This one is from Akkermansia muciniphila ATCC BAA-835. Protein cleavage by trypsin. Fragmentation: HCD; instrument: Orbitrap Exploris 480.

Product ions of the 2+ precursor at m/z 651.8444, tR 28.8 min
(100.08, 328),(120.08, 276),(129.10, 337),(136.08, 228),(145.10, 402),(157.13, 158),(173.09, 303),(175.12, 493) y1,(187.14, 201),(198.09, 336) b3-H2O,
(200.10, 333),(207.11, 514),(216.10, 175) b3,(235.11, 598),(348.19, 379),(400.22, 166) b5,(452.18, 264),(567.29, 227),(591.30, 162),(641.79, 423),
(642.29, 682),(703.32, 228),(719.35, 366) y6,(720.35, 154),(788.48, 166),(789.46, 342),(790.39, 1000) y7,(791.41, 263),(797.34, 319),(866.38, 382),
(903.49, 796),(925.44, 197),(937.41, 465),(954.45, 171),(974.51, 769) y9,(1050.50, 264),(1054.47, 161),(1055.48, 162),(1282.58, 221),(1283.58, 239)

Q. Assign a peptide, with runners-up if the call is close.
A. GSALALAQADMVR (prob. 99%)
Further peaks fit a co-eluting peptide: ATPDFHYQDPFPMEKDDTQYR (4+, m/z 651.04): 173.09 [b2] | 567.29 [y4] | 797.34 [y6] | 925.44 [y7] | 1282.58 [y10]